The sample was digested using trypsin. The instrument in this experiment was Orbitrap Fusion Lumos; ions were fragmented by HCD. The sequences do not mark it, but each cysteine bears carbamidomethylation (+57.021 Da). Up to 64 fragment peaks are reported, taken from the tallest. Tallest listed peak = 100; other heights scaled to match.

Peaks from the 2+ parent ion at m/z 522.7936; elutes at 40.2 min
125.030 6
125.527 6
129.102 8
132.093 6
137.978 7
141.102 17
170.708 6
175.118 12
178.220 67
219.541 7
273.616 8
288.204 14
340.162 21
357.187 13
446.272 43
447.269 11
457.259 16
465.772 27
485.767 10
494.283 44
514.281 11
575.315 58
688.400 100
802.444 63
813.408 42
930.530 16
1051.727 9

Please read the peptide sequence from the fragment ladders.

The precursor ion (m/z 522.7936, charge 2+) has a neutral mass of 1043.573 Da.

y ladder (C-terminus first), start = water + proton (19.018):
y1 175.118: +156.100 = R
y2 288.204: +113.086 = L/I
y4 446.272: +158.068 = a gap (could be A + S, or G + T, in either order)
y5 575.315: +129.043 = E
y6 688.400: +113.085 = L/I
y7 802.444: +114.044 = N
Last y -> MH+ (whole peptide): 242.14 = a gap (could be E + L/I, or K + N, in either order)

From these steps alone: (242.14 Da)NLE(158.068 Da)LR. Leu and Ile weigh the same, so both are written L.

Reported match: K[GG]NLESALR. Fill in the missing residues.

242.14: K[GG], 242.138 by calculation
158.068: SA, 158.069 by calculation
Calculated mass 1043.572 Da; observed 1043.573 Da.

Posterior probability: 99%
Peaks accounted for: 175.118 y1, 288.204 y2, 446.272 y4, 575.315 y5, 688.400 y6, 802.444 y7, 357.187 b2, 340.162 b2-NH3, 514.281 p-NH3(2+)